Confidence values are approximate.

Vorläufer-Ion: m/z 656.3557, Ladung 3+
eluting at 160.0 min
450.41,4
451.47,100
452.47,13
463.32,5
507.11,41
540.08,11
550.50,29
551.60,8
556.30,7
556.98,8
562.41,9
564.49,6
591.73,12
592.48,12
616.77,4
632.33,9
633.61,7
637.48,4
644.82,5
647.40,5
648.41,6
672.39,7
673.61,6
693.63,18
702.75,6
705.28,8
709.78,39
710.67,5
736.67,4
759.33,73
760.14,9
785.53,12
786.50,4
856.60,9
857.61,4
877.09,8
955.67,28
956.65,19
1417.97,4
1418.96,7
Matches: {"TNPDMLLAVFEDAVK[TMTpro]": "99%"}
Precursor mass error: +2.4 ppm
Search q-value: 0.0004
Source protein: Zinc finger C3H1 domain-containing protein (ZFC3H1, O60293)
Residues: 1571-1585
Protein's organism: Homo sapiens
Precursor neutral mass: 1966.045 Da
Stretches of unproven order: T1-M5, F10-E11, D12-A13
Peak annotations:
451.47	y1
452.47	y1 13C
507.11	y6(2+)
550.50	y2
551.60	y2 13C
556.30	y7(2+)
591.73	y8(2+)
648.41	y9(2+)
672.39	b6
705.28	y10(2+)
709.78	b13(2+)
736.67	y4
759.33	b14(2+)
785.53	b7
786.50	b7 13C
856.60	b8
857.61	b8 13C
955.67	b9
956.65	b9 13C
1417.97	b13

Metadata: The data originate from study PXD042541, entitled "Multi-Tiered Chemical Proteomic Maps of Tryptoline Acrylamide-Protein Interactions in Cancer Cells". The sample is from Homo sapiens. Experimental condition: strain: Ramos; material: cells. The protein sample was treated with trypsin for digestion. How were the ions fragmented? By CID. Expect fragment mass errors of up to 0.5 m/z.